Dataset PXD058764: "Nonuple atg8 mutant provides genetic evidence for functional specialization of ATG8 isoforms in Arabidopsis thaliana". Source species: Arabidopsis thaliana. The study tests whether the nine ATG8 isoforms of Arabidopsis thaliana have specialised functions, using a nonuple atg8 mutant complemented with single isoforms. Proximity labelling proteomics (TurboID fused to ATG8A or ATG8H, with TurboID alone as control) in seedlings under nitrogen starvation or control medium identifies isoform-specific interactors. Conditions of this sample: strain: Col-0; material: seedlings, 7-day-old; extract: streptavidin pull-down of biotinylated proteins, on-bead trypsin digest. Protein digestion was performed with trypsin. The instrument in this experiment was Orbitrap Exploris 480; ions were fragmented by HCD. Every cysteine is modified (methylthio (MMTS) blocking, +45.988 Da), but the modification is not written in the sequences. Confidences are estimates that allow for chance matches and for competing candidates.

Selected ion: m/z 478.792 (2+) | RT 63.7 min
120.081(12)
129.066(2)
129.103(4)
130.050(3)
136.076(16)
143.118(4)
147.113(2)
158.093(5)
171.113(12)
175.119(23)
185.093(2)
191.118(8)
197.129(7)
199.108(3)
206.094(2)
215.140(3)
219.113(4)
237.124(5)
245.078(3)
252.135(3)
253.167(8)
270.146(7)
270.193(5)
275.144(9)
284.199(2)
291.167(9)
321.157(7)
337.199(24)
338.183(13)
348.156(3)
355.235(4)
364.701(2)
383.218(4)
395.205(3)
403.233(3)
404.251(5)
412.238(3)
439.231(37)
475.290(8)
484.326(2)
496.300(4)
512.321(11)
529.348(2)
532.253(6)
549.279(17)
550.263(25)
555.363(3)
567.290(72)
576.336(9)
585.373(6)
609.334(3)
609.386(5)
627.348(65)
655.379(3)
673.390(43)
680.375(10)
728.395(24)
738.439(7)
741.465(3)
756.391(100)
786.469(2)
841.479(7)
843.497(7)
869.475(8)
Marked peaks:
y1 147.11
y3 291.17
y4 404.25
y5 475.29
y6 576.34
y7 673.39
y7++ 337.20
y8 786.47
y9 843.50
b2 171.11
b3 284.20
y1-H2O 129.10
y7-H2O 655.38
a2 143.12
Best hit: LGLPTAISGK, probability 99%
Modifications: none | Chemical formula: C43H77N11O13 | Calculated mass: 955.5702 Da | Explained intensity: 18% | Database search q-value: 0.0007 | Order taken from the database: S8-G9